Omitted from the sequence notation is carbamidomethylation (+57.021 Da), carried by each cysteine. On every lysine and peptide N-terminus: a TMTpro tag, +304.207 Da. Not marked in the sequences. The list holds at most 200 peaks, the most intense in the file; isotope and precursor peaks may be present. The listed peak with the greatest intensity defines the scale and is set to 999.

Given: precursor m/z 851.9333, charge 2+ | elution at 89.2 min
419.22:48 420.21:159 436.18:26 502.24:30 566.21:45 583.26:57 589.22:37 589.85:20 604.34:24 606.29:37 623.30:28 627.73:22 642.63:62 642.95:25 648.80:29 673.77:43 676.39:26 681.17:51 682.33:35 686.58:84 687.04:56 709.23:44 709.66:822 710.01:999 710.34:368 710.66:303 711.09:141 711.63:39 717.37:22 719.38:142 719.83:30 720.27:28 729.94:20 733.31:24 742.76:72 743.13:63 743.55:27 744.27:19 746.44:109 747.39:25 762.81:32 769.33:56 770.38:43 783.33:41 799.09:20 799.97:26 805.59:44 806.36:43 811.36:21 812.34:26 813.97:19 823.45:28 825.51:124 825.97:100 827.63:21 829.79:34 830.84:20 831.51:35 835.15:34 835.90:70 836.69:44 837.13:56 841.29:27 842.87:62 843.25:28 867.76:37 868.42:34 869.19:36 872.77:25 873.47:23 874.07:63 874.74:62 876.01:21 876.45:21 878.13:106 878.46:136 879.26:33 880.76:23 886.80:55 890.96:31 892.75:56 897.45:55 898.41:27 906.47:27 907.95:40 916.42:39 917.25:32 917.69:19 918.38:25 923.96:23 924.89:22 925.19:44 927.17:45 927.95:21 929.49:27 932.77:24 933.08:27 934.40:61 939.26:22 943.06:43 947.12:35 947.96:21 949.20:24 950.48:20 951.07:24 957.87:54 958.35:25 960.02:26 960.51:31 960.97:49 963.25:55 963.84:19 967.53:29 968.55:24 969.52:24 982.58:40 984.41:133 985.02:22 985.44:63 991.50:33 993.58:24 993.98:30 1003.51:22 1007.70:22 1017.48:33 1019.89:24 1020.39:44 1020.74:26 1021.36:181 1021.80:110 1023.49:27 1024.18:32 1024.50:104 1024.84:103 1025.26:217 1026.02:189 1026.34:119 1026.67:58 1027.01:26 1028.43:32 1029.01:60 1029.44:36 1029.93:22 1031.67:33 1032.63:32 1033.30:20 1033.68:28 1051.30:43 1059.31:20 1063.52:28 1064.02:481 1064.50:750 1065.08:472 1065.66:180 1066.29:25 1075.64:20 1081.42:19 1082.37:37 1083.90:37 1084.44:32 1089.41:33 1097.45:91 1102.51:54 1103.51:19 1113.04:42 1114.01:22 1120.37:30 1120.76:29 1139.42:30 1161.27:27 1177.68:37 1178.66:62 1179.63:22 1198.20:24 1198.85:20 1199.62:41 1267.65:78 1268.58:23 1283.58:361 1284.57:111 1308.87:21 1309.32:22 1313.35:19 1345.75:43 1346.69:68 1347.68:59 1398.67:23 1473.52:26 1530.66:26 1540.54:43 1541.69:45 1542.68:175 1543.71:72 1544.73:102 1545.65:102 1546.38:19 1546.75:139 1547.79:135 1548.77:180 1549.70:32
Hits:
1) DWLSQSVFTCR (highly likely, 90%)
Chemical formula: C69[13C]7H116N18[15N]2O22S
Backbone bonds with an ion: 8 of 10
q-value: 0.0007
Order not shown by the fragments: T9-R11
Identified fragments: 420.21 b(1); 436.18 y(3); 566.21 y(4)-NH3; 583.26 y(4); 606.29 b(2); 719.38 b(3); 769.33 y(6); 897.45 y(7); 898.41 y(7) M+1; 916.42 b(5)-H2O; 934.40 b(5); 984.41 y(8); 1003.51 b(6)-H2O; 1021.36 b(6); 1097.45 y(9); 1102.51 b(7)-H2O; 1267.65 b(8); 1268.58 b(8) M+1; 1283.58 y(10); 1284.57 y(10) M+1

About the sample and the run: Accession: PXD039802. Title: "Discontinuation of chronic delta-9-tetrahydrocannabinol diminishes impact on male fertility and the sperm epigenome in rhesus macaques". The sample under study is from Macaca mulatta. Recorded for this sample: run type: fraction series; material: seminal fluid; mixed conditions: pre-THC, moderate THC, heavy THC and post-discontinuation samples plus pooled reference. Enzyme used for proteolysis: trypsin. The data come from Orbitrap Fusion. Fragment tolerance: 0.5 m/z.